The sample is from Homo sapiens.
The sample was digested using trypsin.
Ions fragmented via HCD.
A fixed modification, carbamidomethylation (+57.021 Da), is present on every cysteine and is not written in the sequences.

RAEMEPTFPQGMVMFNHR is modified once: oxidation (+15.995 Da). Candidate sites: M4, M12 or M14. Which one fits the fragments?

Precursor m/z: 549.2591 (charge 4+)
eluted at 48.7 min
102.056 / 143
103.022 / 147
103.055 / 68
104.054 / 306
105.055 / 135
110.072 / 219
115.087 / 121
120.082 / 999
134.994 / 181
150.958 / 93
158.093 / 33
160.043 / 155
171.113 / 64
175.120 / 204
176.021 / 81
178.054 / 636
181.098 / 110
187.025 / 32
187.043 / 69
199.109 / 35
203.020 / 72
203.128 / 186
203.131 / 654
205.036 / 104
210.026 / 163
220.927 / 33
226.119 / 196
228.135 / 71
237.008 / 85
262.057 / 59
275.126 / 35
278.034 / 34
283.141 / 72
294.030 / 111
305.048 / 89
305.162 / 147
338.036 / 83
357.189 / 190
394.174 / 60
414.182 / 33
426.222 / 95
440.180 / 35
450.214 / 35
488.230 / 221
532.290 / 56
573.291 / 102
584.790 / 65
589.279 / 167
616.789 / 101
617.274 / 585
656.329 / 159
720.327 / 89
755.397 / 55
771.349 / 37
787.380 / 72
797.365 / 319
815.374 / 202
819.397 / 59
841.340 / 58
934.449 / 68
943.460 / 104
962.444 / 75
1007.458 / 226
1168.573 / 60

The modification is located at M14, i.e. RAEMEPTFPQGMVM[+15.9949]FNHR. When tested against y5 at 720.327 and y6 at 819.397, the placement at M14 holds and the placement at M12 does not. Looking at b4 at 488.230, b5 at 617.274 and y8 at 1007.458, the match is with M14, not with M4.

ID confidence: confident
Ions assigned: 120.082 imm. F, 617.274 b5, 797.365 b7-H2O, 104.054 imm. M, 1007.458 y8, 488.230 b4, 110.072 imm. H, 175.120 y1, 815.374 b7, 226.119 int PQ, 357.189 b3, 589.279 a5, 656.329 y5-CH4SO, 102.056 imm. E, 181.098 int PT-H2O, 943.460 y8-CH4SO, 573.291 y4, 616.789 y10^2, 426.222 y3, 720.327 y5, 962.444 b8, 787.380 a7, 283.141 int PQG, 934.449 a8, 584.790 y10-CH4SO^2, 171.113 int PT-CO, 1168.573 y10-CH4SO, 819.397 y6, 755.397 y6-CH4SO, 199.109 int PT, 158.093 y1-NH3, 414.182 int PQGM